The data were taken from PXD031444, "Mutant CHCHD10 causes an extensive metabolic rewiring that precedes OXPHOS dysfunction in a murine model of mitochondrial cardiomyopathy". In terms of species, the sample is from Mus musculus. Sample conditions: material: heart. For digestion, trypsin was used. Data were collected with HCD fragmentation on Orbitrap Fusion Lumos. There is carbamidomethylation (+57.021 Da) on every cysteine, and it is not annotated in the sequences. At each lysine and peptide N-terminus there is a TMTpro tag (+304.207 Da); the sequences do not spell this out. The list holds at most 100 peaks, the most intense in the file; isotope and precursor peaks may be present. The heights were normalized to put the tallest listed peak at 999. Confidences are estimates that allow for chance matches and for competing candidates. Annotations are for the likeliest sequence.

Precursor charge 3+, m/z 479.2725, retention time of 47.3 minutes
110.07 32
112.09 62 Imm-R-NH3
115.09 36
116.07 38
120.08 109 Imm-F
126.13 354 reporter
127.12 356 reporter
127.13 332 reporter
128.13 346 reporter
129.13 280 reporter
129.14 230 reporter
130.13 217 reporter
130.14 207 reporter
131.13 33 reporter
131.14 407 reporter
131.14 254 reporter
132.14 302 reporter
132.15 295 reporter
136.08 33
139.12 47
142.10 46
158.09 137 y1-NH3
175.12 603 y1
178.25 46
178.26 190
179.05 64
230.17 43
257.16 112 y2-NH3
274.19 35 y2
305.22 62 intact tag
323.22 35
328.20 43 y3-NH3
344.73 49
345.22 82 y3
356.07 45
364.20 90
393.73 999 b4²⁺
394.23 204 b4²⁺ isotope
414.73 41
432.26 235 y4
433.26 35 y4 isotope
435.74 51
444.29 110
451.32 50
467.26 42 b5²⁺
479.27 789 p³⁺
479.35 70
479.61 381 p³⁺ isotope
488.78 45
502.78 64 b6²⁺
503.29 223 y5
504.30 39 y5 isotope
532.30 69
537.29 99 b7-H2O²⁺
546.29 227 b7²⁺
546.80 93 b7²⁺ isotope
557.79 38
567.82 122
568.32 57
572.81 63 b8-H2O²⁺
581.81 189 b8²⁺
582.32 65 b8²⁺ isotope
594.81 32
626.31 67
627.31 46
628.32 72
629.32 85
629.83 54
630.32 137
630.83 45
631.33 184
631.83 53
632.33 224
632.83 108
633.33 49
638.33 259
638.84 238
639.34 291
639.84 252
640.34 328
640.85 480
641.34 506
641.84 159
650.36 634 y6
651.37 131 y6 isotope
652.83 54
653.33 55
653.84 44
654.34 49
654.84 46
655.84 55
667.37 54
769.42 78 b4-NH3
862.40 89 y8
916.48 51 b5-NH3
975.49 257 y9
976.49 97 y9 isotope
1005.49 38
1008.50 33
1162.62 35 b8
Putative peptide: RLN[Ammonia-loss]DFASAVR (weak)
Neutral mass: 1434.796 Da